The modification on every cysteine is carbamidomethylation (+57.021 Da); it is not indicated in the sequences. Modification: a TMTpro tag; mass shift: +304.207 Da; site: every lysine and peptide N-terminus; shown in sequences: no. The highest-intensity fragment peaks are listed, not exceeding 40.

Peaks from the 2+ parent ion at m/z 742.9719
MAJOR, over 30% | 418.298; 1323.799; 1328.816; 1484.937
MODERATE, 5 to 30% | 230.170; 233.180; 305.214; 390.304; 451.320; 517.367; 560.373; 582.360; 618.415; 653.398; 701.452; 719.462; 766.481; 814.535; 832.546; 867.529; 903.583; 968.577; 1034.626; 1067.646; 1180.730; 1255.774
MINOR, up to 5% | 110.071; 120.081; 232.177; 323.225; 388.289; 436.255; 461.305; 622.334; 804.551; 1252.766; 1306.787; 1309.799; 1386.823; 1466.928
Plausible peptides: {"IVTTLAMK": 0.99}
Mods: only the fixed ones | Elemental formula: C55[13C]14H123N11[15N]4O17S | Monoisotopic mass: 1483.9293 Da | Precursor mass error: -0.0 ppm | Explained intensity: 66% | Species: Rattus norvegicus
Matched peaks: 1484.937: precursor; 418.298: b1; 903.583: b6; 451.320: y1; 653.398: y3; 517.367: b2; 1067.646: y7; 968.577: y6; 832.546: b5; 582.360: y2; 305.214: intact tag; 390.304: a1; 719.462: b4; 766.481: y4; 618.415: b3; 867.529: y5; 814.535: b5-H2O; 1034.626: b7; 701.452: b4-H2O; 804.551: a5

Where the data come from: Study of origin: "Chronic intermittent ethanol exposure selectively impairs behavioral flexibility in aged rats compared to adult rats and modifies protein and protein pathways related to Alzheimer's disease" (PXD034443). The sample under study is from Rattus norvegicus. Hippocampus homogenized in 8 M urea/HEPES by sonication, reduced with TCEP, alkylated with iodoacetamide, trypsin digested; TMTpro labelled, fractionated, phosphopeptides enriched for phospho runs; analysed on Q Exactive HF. Recorded for this sample: material: hippocampus; time: young adult (8 weeks old at start); tmt mix: ethanol gavage and water gavage rats; fraction: 23. Proteins were proteolysed with trypsin. Instrument | Q Exactive HF.